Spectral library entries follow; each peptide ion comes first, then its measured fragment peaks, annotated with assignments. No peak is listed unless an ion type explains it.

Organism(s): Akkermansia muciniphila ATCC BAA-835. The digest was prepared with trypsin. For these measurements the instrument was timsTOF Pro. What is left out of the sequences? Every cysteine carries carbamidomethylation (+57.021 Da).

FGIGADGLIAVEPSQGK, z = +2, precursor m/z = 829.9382
299.17 1 internal GIGA
375.20 3 b4
418.24 3 a5
419.22 1 y4
446.24 3 b5
516.28 21 y5
543.25 2 b6-H2O
561.26 7 b6
598.32 2 y12-H2O++
618.29 4 b7
627.30 3 y6-H2O
645.32 18 y6
703.37 5 a8
713.36 5 b8-H2O
727.89 3 y15++
731.37 9 b8
744.38 8 y7
815.42 25 y8
844.45 6 b9
915.49 3 b10
928.50 10 y9
1014.56 3 b11
1041.59 2 y10
1098.61 1 y11
1143.61 2 b12
1213.65 3 y12
1454.78 6 y15
1511.80 3 y16
1658.87 100 parent
Match probability: 0.99

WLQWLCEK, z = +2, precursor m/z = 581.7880
258.15 6 y2-H2O
272.18 49 a2
290.08 4 internal CE
300.17 16 b2
410.21 4 b3-H2O
411.20 6 b3-NH3
418.18 4 y3-H2O
423.20 5 y6-H2O++
423.69 6 y6-NH3++
428.23 22 b3
432.20 4 y6++
436.19 36 y3
549.27 62 y4
586.31 9 a4
597.29 4 b4-NH3
614.30 11 b4
710.37 4 b5-NH3
727.39 4 b5
735.35 69 y5
863.41 100 y6
976.49 38 y7
1016.48 8 b7
Match probability: 0.99

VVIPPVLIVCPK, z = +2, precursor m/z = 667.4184
244.17 2 y2
312.23 2 b3
404.20 2 y3
520.35 2 internal PPVLI
568.35 12 y10++
616.35 4 y5
619.41 5 internal PPVLIV
925.55 4 y8
1022.60 100 y9
Match probability: 0.99